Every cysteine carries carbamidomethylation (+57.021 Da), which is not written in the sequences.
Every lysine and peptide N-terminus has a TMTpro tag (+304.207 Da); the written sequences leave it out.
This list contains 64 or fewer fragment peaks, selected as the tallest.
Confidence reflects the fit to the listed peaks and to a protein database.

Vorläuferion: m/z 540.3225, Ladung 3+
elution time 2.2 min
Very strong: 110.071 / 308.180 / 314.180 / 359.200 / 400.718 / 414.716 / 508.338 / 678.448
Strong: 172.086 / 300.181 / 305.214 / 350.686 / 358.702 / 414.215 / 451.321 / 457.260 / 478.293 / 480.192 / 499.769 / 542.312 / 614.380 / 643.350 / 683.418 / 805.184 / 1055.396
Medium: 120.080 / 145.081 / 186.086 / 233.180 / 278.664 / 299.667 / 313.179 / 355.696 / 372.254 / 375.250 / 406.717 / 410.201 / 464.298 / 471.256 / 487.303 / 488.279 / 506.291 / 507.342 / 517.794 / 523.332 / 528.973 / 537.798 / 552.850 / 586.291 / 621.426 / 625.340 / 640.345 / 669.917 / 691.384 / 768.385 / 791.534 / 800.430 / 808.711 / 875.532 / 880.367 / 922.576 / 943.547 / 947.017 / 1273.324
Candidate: NSHGQLGLGK
Est. probability: 0.99
Monoisotopic mass: 1617.9448 Da | Explained intensity: 34%
Labelled peaks: 110.071 is imm H | 305.214 is tag ion | 350.686 is b4^2+ | 414.716 is b5^2+ | 451.321 is y1 | 471.256 is b6^2+ | 478.293 is a2 | 488.279 is b2-H2O | 499.769 is b7^2+ | 506.291 is b2 | 508.338 is y2 | 621.426 is y3 | 625.340 is b3-H2O | 643.350 is b3 | 678.448 is y4 | 791.534 is y5

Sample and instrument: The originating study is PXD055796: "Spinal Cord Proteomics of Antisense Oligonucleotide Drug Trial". The biological source of the sample is Homo sapiens. Sample details: run type: fraction series; material: spinal cord tissue; extract: high-pH reversed-phase peptide fraction; fraction: 06. Proteolytic enzyme: trypsin. The instrument was Orbitrap Astral, and the fragmentation method was HCD.